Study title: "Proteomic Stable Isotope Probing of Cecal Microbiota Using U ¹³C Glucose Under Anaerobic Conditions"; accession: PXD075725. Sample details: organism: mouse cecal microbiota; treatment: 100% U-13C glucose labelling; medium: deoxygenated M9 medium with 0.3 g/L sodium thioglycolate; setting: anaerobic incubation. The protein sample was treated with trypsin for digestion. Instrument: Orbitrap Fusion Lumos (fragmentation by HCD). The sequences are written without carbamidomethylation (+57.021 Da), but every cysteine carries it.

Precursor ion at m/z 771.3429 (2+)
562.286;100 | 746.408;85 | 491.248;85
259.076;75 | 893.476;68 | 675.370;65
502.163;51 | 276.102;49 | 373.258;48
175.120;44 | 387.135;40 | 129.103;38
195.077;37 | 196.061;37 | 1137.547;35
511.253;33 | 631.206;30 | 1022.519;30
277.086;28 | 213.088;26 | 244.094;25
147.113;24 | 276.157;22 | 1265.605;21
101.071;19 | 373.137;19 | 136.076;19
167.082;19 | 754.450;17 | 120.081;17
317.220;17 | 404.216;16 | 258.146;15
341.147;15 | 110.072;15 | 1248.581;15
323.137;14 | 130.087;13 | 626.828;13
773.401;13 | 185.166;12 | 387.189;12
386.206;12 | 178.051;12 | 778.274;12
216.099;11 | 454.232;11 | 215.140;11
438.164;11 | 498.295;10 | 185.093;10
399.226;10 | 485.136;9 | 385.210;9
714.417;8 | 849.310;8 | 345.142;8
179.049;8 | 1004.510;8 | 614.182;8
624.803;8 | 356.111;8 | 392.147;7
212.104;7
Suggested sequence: EM[+15.9949]QDEFALASQEK, 0.99
Error: -0.2 ppm
Matched intensity: 70%
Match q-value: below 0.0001
Order taken from the database: E1-M2
Fragment assignments: y1 147.113, y2 276.157, y3 404.216, y4 491.248, y5 562.286, y6 675.370, y7 746.408, y8 893.476, y9 1022.519, y10 1137.547, y11 1265.605, b2 277.086, y1-H2O 129.103, y1-NH3 130.087, y2-H2O 258.146, y3-H2O 386.206, y3-NH3 387.189, y9-H2O 1004.510, y11-NH3 1248.581, b2-CH4SO 213.088, b2-H2O 259.076, b3-CH4SO 341.147, b3-H2O 387.135, b4-H2O 502.163, b5-H2O 631.206, b6-H2O 778.274, b7-H2O 849.310, internal-SQ 216.099, internal-QD 244.094, internal-M[+15.9949]Q 276.102, internal-SQE 345.142, internal-QDE 373.137, internal-DEF 392.147, immonium Q 101.071, immonium F 120.081